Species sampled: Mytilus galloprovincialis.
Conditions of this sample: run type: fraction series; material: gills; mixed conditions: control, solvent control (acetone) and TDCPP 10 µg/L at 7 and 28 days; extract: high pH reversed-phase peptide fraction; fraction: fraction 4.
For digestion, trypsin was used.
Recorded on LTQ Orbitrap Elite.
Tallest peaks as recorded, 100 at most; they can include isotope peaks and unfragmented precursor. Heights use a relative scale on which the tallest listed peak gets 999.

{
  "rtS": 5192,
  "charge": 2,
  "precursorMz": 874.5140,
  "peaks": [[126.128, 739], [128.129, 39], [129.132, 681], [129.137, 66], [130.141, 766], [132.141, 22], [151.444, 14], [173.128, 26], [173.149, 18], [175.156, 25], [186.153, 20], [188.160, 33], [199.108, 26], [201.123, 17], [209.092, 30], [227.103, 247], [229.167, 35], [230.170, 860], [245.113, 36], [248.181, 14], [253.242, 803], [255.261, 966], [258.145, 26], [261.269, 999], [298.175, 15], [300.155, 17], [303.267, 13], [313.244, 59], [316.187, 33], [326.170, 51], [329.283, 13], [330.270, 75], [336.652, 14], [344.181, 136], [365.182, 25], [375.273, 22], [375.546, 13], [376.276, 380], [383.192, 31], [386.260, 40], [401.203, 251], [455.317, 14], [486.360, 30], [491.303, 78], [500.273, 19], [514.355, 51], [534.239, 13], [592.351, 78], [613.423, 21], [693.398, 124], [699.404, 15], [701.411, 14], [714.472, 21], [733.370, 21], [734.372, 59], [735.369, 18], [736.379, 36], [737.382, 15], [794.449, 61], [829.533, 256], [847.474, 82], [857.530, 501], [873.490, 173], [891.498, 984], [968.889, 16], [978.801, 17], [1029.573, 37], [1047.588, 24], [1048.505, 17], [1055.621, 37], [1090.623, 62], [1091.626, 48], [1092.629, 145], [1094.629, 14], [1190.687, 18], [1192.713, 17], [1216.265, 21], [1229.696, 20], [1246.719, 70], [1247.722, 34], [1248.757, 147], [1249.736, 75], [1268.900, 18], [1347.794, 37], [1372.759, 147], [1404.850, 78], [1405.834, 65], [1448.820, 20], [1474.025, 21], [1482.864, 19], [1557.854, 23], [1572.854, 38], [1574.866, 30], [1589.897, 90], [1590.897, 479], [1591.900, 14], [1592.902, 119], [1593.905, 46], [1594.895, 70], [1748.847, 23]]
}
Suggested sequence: [+42.0106]-TTVGVK[+229.1629]PTTTDK[+229.1629] - firm
Formula: C71[13C]8H136N16[15N]2O25; Calculated mass: 1747.0133 Da; Precursor error: +0.1 ppm; Neutral mass: 1747.013 Da; Residues the ladder does not order: T1-T2
Peak identities: 126.128 (reporter ion), 128.129 (reporter ion), 129.132 (reporter ion), 129.137 (reporter ion), 130.141 (reporter ion), 227.103 (b2-H2O), 230.170 (cleaved tag), 245.113 (b2), 258.145 (TVG internal), 300.155 (PTT internal), 316.187 (a3), 326.170 (b3-H2O), 344.181 (b3), 376.276 (y1), 383.192 (b4-H2O), 401.203 (b4), 491.303 (y2), 500.273 (b5), 514.355 (GVK[+229.1629] internal), 592.351 (y3), 613.423 (VGVK[+229.1629] internal), 693.398 (y4), 794.449 (y5), 829.533 (a6), 857.530 (b6), 891.498 (y6), 1055.621 (b8), 1248.757 (y7), 1372.759 (b11), 1404.850 (y9)